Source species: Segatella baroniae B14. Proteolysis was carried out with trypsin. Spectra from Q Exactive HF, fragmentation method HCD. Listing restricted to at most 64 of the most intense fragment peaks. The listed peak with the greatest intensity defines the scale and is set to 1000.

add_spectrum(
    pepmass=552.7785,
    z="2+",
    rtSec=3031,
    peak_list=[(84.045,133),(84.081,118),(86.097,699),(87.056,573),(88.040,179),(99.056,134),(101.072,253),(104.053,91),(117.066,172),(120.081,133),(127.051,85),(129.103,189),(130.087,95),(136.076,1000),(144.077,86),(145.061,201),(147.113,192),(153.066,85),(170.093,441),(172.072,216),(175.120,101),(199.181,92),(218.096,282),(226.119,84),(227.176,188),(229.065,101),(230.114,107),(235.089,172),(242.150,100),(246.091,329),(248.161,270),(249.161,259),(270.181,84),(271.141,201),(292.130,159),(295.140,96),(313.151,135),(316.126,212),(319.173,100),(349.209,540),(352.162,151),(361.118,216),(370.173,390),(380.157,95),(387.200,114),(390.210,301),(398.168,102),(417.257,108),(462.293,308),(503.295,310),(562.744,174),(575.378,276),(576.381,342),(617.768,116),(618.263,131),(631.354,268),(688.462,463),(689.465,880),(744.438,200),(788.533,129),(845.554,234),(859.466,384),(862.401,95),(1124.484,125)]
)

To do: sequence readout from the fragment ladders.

The 2+ precursor ion, m/z 552.7785, has neutral mass 1103.542 Da.

Reading from the C-terminal end, the y series starts at water plus a proton (19.018):
y1 175.120: +156.102 = R
y3 319.173: +144.053 = a gap (could be G + S, in either order)
y4 390.210: +71.037 = A
y5 503.295: +113.085 = L/I
y6 631.354: +128.059 = Q
y7 744.438: +113.084 = L/I
y8 859.466: +115.028 = D
Step from the final y ion to the whole peptide (MH+): 245.08 = a gap (could be M + N, in either order)

b-ion ladder, read starting at the N-terminus, from a single proton (1.007):
b2 246.091: +245.084 = a gap (could be M + N, in either order)
b3 361.118: +115.027 = D

Result: [245.084]DLQLA[144.053]R, incomplete where a mass is shown. L is written for L/I.

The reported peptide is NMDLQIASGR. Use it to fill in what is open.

Gap 245.084 -> NM (245.083)
Gap 144.053 -> SG (144.053)
Whole peptide: calculated 1103.539 Da, measured 1103.542.

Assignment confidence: 99%
What each peak is:
Imm-Q-NH3: 84.045
Imm-L/I: 86.097
a1: 87.056
Imm-D: 88.040
Imm-Q: 101.072
Imm-M: 104.053
y1: 175.120
a2: 218.096
b2-NH3: 229.065
b2: 246.091
y3: 319.173
b3: 361.118
y4: 390.210
y5: 503.295
y6: 631.354
y7: 744.438
y8: 859.466
Apparently also in the isolation window: GSNGVILITTK (2+, m/z 551.83): b2 145.061, y1 147.113, y2 248.161, b4 316.126, y3 349.209, y4 462.293, y5 575.378, y6 688.462